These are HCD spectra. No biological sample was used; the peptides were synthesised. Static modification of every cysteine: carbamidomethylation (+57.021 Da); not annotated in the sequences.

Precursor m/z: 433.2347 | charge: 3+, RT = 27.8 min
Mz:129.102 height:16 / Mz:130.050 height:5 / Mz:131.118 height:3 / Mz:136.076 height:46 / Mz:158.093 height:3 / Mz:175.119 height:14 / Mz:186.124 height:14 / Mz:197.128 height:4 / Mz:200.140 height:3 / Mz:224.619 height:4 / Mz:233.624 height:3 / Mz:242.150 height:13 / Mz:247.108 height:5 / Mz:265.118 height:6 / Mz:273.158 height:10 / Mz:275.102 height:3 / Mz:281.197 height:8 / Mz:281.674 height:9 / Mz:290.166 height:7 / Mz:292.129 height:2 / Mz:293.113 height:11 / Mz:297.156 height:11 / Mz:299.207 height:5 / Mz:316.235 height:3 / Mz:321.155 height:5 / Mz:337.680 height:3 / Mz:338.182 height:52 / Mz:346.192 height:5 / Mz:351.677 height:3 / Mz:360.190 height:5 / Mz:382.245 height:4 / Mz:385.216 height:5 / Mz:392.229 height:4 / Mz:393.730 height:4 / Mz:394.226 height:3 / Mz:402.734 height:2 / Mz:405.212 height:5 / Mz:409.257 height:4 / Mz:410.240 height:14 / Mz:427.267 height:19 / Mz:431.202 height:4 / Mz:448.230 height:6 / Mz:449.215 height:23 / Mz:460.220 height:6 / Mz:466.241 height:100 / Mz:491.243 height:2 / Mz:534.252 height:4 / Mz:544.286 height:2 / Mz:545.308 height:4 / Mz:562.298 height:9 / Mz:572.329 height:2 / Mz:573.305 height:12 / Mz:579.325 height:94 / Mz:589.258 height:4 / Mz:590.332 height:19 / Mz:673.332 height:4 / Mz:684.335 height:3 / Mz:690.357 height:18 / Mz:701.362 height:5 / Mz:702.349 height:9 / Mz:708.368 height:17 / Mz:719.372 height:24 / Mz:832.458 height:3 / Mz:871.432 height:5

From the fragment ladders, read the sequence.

For precursor m/z 433.2347 and charge 3+: neutral mass 1296.682 Da.

Take water plus a proton (19.018) as the start and read the y series from the C-terminus:
y1 175.119: +156.101 = R
y2 338.182: +163.063 = Y
y3 466.241: +128.059 = Q
y4 579.325: +113.084 = L/I
y5 708.368: +129.043 = E
y6 871.432: +163.064 = Y
MH+ exceeds the last y ion by 426.26, corresponding to an unread stretch

b series read N-terminus first; origin at a proton (1.007):
b2 186.124: +185.117 = maybe G + K; order not shown
b3 299.207: +113.083 = L/I
b4 427.267: +128.060 = Q
b5 590.332: +163.065 = Y
b6 719.372: +129.040 = E
b7 832.458: +113.086 = L/I
Gap between the last b ion and the whole peptide (MH+, less water): 447.22 = an unread stretch

Combined: <gap 185.117>LQYELQYR. These steps give only the mass of each gap. Each L may be isoleucine.

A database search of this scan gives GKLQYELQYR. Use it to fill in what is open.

Gap 185.117 -> GK (185.116)
Whole peptide: calculated 1296.683 Da, measured 1296.682.

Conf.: 99%
Peak assignments: 136.076 -> imm(Y) | 158.093 -> y1-NH3 | 175.119 -> y1 | 186.124 -> b2 | 233.624 -> y3^2 | 242.150 -> int LQ | 265.118 -> int YE-CO | 275.102 -> int YE-H2O | 281.197 -> b3-H2O | 290.166 -> y4^2 | 292.129 -> int QY | 293.113 -> int YE | 299.207 -> b3 | 321.155 -> y2-NH3 | 338.182 -> y2 | 351.677 -> b6-NH3^2 | 360.190 -> b6^2 | 405.212 -> int LQY | 409.257 -> b4-H2O | 410.240 -> b4-NH3 | 427.267 -> b4 | 448.230 -> y3-H2O | 449.215 -> y3-NH3 | 466.241 -> y3 | 491.243 -> y7-H2O^2 | 534.252 -> int LQYE | 562.298 -> b9^2 | 573.305 -> b5-NH3 | 579.325 -> y4 | 590.332 -> b5 | 690.357 -> y5-H2O | 701.362 -> b6-H2O | 702.349 -> b6-NH3 | 708.368 -> y5 | 719.372 -> b6 | 832.458 -> b7 | 871.432 -> y6